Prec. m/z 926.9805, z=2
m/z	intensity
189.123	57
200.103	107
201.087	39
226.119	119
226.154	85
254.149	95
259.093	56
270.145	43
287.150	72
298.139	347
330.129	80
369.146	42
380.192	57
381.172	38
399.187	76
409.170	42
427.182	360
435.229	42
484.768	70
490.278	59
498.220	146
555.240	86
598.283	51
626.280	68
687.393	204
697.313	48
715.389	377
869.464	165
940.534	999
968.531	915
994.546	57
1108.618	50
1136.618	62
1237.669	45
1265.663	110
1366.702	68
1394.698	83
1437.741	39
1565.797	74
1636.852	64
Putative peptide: FRVSPQPGVPAEEAGAAVA
Certainty: strong
PTMs: none
Calculated mass: 1851.9479 Da
Share of listed intensity explained: 82%
Cleavages seen: 8 of 18
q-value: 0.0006
Observed mass: 1851.946 Da
Order not fixed by the main ion series: F1-S4, P5-Q6, P7-G8, P10-A11, A14-A17, V18-A19
Ions assigned: y2 189.123; b4 490.278; b6 715.389; b8 869.464; b9 968.531; b9 2+ 484.768; b11 1136.618; b12 1265.663; b13 1394.698; b2-NH3 287.150; a6 687.393; a9 940.534; a12 1237.669; a13 1366.702; AGA internal 200.103; PGV internal 254.149; PAE internal 298.139; AEE internal 330.129; PQPG internal 380.192; PAEE internal 427.182; PAEEA internal 498.220; PAEEAG internal 555.240

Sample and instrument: In terms of species, the sample is from Medicago x varia. The peptides were measured without protease digestion.